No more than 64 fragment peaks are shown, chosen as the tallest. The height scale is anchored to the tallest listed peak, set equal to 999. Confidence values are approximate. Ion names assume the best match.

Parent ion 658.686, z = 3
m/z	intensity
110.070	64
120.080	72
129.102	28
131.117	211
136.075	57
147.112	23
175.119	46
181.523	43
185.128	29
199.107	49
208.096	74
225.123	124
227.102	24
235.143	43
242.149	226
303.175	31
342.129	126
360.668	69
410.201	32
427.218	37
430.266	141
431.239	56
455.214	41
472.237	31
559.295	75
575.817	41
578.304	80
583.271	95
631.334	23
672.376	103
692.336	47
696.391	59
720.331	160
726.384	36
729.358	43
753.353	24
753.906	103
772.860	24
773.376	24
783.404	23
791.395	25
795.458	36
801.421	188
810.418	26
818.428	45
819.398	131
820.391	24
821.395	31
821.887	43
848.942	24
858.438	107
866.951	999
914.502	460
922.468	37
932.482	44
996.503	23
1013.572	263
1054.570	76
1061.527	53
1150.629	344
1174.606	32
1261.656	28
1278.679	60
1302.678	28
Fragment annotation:
175.12: y1 +R
303.18: y2 +Q
431.24: y3 +Q
559.30: y4 +Q
672.38: y5 +L
801.42: y6 +E
914.50: y7 +L
1013.57: y8 +V
1150.63: y9 +H
575.82: y9 2+
1278.68: y10 +Q
696.39: y11 2+ +L
753.91: y12 2+ +D
818.43: y13 2+ +E
866.95: y14 2+ +P
242.15: b2 +LQ
583.27: b5 +PED
1302.68: b11
783.40: y6-H2O
1261.66: y10-NH3
631.33: y10-NH3 2+
858.44: y14-NH3 2+
922.47: y15-NH3 2+
225.12: b2-NH3
472.24: b8-H2O 2+
578.30: b10-H2O 2+
199.11: internal PE-CO
227.10: internal PE
342.13: internal PED
455.21: internal PEDL
720.33: internal PEDLQH
110.07: immonium H
Best candidate: LQPEDLQHVLELQQQR, probability 99%
Mods: none; Matched intensity: 72%; Bond coverage: 14 of 15; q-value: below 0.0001; From protein: PLU-1 family protein (TGME49_253750, S8F7G4); Neutral mass: 1973.036 Da; Order taken from the database: L1-Q2

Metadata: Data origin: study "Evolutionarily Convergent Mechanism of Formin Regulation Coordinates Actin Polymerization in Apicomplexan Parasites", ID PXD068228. The specimen is from Toxoplasma gondii ME49. Recorded for this sample: strain: ME49; extract: in-gel tryptic digest. The proteins were cleaved with trypsin. The experiment used Orbitrap Eclipse as its mass spectrometer.